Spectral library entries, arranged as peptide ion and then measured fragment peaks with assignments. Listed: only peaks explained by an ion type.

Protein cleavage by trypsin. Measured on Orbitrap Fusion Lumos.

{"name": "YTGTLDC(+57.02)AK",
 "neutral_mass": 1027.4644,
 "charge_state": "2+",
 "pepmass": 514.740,
 "peaks": [[129.1020, 78, "y1-H2O"], [130.0861, 15, "y1-NH3"], [131.0810, 13, "int. TG-CO"], [133.0425, 10, "imm. C(cam)"], [136.0755, 891, "imm. Y"], [147.1123, 46, "y1"], [159.0761, 32, "int. TG"], [187.1435, 11, "int. TL-CO"], [215.1381, 10, "int. TL"], [218.1496, 34, "y2"], [232.0755, 17, "int. C(+57.02)A"], [237.1228, 518, "a2"], [242.1129, 15, "int. TGT-H2O"], [247.1071, 54, "y4++"], [260.1238, 17, "int. TGT"], [265.1179, 160, "b2"], [304.1288, 43, "b3-H2O"], [347.1013, 12, "int. DC(+57.02)A"], [361.1535, 16, "y3-NH3"], [378.1795, 230, "y3"], [387.1874, 31, "int. GTLD"], [389.1467, 22, "int. LDC(+57.02)"], [405.1775, 11, "b4-H2O"], [493.2065, 225, "y4"], [505.7318, 14, "precursor-H2O++"], [606.2906, 195, "y5"], [707.3369, 118, "y6"], [746.3476, 161, "y7-H2O"], [764.3588, 999, "y7"], [847.3971, 136, "y8-H2O"], [865.4062, 451, "y8"]]}
Posterior probability: 0.99

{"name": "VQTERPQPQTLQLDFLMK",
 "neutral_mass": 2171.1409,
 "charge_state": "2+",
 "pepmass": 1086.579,
 "peaks": [[101.0703, 82, "imm. Q"], [104.0522, 74, "imm. M"], [120.0806, 259, "imm. F"], [129.1019, 246, "y1-H2O"], [130.0862, 172, "y1-NH3"], [147.1127, 420, "y1"], [187.1439, 41, "int. TL-CO"], [211.1069, 71, "b2-NH3"], [215.1393, 42, "int. TL"], [226.1181, 134, "int. PQ"], [228.1334, 285, "b2"], [231.0976, 45, "int. TE"], [233.1640, 59, "int. FL-CO"], [235.1088, 64, "int. DF-CO"], [242.1496, 174, "int. LQ"], [260.1412, 113, "y2-H2O"], [261.1589, 93, "int. FL"], [263.1025, 96, "int. DF"], [278.1525, 831, "y2"], [309.1552, 65, "int. PQT-H2O"], [327.1642, 84, "int. PQT"], [329.1797, 49, "b3"], [343.1953, 58, "int. QTL"], [357.1749, 266, "int. QLD"], [376.1861, 234, "int. LDF"], [391.2365, 327, "y3"], [470.2604, 72, "int. LQLD"], [538.3046, 507, "y4"], [568.3040, 163, "int. PQTLQ"], [586.3279, 58, "a5"], [614.3246, 494, "b5"], [653.3323, 227, "y5"], [694.8740, 67, "b12-H2O++"], [766.4156, 160, "y6"], [811.4453, 184, "a7"], [839.4362, 999, "b7"], [877.4528, 105, "y7-NH3"], [891.4691, 43, "b15++"], [894.4744, 78, "y7"], [1007.5538, 43, "y8"], [1036.5514, 115, "a9"], [1064.5494, 584, "b9"], [1108.6097, 42, "y9"], [1137.5988, 183, "a10"], [1147.5800, 435, "b10-H2O"], [1165.5898, 300, "b10"], [1250.6852, 380, "a11"], [1260.6713, 213, "b11-H2O"], [1278.6836, 477, "b11"], [1333.7192, 169, "y11"], [1378.7397, 166, "a12"], [1389.7122, 147, "b12-NH3"], [1406.7312, 971, "b12"], [1519.8239, 252, "b13"], [1616.8354, 112, "b14-H2O"], [1634.8406, 771, "b14"], [1781.9084, 157, "b15"], [1867.0093, 207, "a16"], [1895.0220, 55, "b16"]]}
Posterior probability: 0.99